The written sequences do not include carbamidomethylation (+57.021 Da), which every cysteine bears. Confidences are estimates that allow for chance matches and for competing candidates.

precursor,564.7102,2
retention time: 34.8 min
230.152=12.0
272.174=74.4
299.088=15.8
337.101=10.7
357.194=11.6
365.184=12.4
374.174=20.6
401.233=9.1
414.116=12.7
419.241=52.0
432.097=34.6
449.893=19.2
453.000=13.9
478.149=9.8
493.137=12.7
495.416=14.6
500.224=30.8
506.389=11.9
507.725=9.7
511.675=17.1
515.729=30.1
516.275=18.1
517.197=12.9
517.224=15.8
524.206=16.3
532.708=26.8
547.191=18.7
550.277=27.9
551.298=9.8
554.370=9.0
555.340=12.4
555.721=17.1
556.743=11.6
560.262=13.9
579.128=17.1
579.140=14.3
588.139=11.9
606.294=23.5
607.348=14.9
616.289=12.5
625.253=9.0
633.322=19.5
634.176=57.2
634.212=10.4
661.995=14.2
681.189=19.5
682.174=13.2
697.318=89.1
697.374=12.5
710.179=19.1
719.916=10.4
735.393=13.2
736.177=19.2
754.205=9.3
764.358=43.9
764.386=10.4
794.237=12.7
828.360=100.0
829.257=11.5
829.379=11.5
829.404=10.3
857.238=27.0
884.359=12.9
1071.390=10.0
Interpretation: GY[Phospho]MM[Oxidation]MFPR
Confidence: fairly high, 90%
Runners-up: GY[Phospho]MMM[Oxidation]FPR, very low, 10%
The peaks do not settle the modification site.
Modifications: phosphorylation on Y2 and oxidation on M4; Formula: C46H70N11O14PS3; Mass error: +4.9 ppm; Backbone bonds with an ion: 6 of 7; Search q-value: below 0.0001; From protein: Insulin receptor substrate 4 (IRS4, O14654); Residues: 742-749; Measured neutral mass: 1127.406 Da; Residues the ladder does not order: P7-R8
Fragment assignments, assuming the first:
828.360 → y6
697.318 → y5
272.174 → y2
419.241 → y3
764.358 → y6-CH4SO
432.097 → b3
515.729 → parent-H3PO4++
550.277 → y4
857.238 → b6
532.708 → parent-CH4SO++
633.322 → y5-CH4SO
710.179 → b5
579.140 → b4
829.257 → a6
1071.390 → y7
401.233 → y3-H2O

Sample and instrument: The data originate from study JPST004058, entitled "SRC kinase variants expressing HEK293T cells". Biological source: Homo sapiens. Conditions of this sample: strain: HEK293T; material: cell lysate; extract: TiO2 phosphopeptide enrichment. Digestion was done with trypsin.